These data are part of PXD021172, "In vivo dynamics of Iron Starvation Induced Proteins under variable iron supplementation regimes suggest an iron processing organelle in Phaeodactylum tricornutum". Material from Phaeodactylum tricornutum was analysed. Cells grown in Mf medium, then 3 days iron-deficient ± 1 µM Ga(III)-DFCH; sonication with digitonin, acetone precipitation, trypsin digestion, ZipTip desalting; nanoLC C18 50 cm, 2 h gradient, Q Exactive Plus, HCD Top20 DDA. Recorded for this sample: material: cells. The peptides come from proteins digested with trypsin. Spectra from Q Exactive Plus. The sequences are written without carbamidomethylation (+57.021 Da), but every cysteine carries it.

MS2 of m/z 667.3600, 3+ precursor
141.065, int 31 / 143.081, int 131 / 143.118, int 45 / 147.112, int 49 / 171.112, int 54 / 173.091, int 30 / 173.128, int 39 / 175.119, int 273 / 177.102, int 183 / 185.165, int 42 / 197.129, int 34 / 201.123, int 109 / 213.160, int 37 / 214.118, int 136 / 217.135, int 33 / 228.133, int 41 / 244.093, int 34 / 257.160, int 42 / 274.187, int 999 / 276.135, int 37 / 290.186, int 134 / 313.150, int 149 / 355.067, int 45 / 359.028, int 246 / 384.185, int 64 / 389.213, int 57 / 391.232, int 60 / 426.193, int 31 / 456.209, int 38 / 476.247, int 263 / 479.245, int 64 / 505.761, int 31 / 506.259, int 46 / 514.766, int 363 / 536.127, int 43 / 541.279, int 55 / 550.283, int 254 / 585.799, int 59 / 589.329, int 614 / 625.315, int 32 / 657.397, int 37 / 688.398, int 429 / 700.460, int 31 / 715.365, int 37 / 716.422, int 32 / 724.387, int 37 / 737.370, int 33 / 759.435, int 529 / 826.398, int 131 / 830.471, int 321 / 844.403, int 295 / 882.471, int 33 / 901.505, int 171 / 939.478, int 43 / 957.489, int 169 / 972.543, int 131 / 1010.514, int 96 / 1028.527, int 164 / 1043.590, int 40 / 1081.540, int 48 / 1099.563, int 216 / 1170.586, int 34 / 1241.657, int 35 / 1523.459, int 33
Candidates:
1. LGTSDLQELAAAAAVISDVR 99%
Error: -0.2 ppm
Intensity explained: 70%
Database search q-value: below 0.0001
Protein: Biotin carboxylase C-terminal domain-containing protein (PTTT1_LOCUS35139, A0A8J9SAT3)
Residues: 465-484
Order not fixed by the main ion series: L1-G2, T3-Q7
Ions assigned: 143.081 [internal-AA], 143.118 [a2], 171.112 [b2], 173.128 [internal-IS-CO], 175.119 [y1], 185.165 [internal-VI-CO], 201.123 [internal-IS], 213.160 [internal-VI], 214.118 [internal-AAA], 257.160 [y2-NH3], 274.187 [y2], 389.213 [y3], 456.209 [b5-H2O], 476.247 [y4], 589.329 [y5], 688.398 [y6], 715.365 [b7], 759.435 [y7], 826.398 [b8-H2O], 830.471 [y8], 844.403 [b8], 901.505 [y9], 939.478 [b9-H2O], 957.489 [b9], 972.543 [y10], 1010.514 [b10-H2O], 1028.527 [b10], 1043.590 [y11], 1081.540 [b11-H2O], 1099.563 [b11], 1170.586 [b12]